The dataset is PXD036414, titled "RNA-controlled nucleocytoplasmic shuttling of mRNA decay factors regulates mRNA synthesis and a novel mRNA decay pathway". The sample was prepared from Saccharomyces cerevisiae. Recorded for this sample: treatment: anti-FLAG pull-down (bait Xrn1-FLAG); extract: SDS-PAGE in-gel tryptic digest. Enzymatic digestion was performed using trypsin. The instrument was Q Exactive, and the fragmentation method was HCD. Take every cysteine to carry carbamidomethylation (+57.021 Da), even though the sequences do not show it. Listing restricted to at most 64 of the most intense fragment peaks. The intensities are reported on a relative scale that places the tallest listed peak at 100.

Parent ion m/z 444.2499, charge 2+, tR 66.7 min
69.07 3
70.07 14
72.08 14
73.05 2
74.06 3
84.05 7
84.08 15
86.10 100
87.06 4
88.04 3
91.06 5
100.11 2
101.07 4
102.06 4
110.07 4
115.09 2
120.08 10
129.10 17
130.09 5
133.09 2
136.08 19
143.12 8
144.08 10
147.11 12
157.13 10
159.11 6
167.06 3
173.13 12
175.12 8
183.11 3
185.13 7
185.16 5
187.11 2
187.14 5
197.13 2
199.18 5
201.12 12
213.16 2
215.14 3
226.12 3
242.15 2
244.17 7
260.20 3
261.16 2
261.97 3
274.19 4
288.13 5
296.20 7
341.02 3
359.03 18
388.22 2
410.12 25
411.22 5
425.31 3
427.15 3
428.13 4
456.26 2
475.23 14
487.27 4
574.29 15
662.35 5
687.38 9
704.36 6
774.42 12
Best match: ISLVGNER
Reliability: confident
Mods: none; Theoretical neutral mass: 886.4872 Da; Precursor error: -2.2 ppm; Bond coverage: 5 of 7; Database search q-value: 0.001; Source protein: Origin recognition complex subunit 2 (ORC2, P32833); Protein's organism: Saccharomyces cerevisiae
Peak identities:
69.07 3 none
70.07 14 none
72.08 14 immonium V
73.05 2 none
74.06 3 none
84.05 7 immonium E-H2O
84.08 15 none
86.10 100 immonium L/I
87.06 4 immonium N
88.04 3 none
91.06 5 none
100.11 2 none
101.07 4 none
102.06 4 immonium E
110.07 4 none
115.09 2 none
120.08 10 none
129.10 17 none
130.09 5 none
133.09 2 none
136.08 19 none
143.12 8 none
144.08 10 none
147.11 12 none
157.13 10 none
159.11 6 none
167.06 3 none
173.13 12 a2
175.12 8 y1
183.11 3 b2-H2O
185.13 7 none
185.16 5 none
187.11 2 none
187.14 5 none
197.13 2 none
199.18 5 none
201.12 12 b2
213.16 2 none
215.14 3 none
226.12 3 none
242.15 2 none
244.17 7 none
260.20 3 none
261.16 2 none
261.97 3 none
274.19 4 none
288.13 5 none
296.20 7 b3-H2O
341.02 3 none
359.03 18 none
388.22 2 none
410.12 25 none
411.22 5 none
425.31 3 none
427.15 3 none
428.13 4 none
456.26 2 none
475.23 14 y4
487.27 4 none
574.29 15 y5
662.35 5 none
687.38 9 y6
704.36 6 none
774.42 12 y7